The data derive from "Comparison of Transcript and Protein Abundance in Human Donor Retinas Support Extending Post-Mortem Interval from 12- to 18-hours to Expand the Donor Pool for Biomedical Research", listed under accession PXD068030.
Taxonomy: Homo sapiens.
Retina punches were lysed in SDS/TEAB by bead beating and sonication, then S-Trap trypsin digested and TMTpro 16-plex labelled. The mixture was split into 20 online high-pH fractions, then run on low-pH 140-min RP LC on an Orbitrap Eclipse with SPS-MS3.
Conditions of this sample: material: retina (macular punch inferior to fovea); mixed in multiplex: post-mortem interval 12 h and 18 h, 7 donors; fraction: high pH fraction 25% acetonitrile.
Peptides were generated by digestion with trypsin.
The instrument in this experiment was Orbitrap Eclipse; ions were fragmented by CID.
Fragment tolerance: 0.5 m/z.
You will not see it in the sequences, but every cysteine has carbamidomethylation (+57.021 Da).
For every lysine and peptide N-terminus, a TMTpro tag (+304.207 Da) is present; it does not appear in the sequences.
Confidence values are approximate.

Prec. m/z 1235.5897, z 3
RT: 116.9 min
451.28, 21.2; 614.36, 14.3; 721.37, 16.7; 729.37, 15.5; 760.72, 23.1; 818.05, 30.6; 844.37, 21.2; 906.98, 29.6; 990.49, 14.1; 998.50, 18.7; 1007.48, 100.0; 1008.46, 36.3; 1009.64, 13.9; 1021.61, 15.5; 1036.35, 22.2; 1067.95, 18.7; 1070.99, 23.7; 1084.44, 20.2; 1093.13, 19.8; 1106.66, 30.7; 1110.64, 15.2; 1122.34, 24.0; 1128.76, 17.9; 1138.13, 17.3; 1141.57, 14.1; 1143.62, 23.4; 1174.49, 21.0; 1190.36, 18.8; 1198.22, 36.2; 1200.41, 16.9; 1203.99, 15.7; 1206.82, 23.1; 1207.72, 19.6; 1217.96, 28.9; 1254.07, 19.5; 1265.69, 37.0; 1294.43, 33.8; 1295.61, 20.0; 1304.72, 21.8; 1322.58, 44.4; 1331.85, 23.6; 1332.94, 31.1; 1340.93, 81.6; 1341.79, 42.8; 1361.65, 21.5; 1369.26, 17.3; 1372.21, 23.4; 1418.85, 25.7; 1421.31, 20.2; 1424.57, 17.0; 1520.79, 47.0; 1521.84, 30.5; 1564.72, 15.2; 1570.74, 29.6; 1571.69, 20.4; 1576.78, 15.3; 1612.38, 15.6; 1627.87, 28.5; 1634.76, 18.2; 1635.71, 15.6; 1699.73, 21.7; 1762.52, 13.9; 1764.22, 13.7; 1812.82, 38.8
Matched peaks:
- y1 +K, 451.28
- y2 +Y, 614.36
- y3 +D, 729.37
- y4 +D, 844.37
- y5 +Y, 1007.48
- y6 +V, 1106.66
- y8 +ST, 1294.43
- y10 +PE, 1520.79
- y11 +N, 1634.76
- y11++, 818.05
- y15++, 1067.95
- b5, 998.50
- b10, 1570.74
- b11 +E, 1699.73
- b12 +L, 1812.82
- b12++, 906.98
- b14++ +EE, 1036.35
- b15++ +N, 1093.13
- b16++ +P, 1141.57
- b24++, 1627.87
- y5-NH3, 990.49
- b8-H2O, 1322.58
- b20-H2O++ or b8, 1340.93
- y5 iso1, 1008.46
- y8 iso1, 1295.61
- y10 iso1, 1521.84
- b10 iso1, 1571.69
- y11 iso1, 1635.71
Suggested sequence: WCSFLDNLTEELEENPESTVYDDYK
Posterior probability: 99%
Next best: none
Molecular formula: C152[13C]14H244N32[15N]4O57S
Precursor error: +2.7 ppm
Share of listed intensity explained: 52%
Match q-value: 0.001
Protein match: Nucleolar protein 10 (NOL10, Q9BSC4)
Taxon: Homo sapiens
Observed mass: 3703.747 Da
Order not shown by the fragments: W1-L5, D6-E10, S18-T19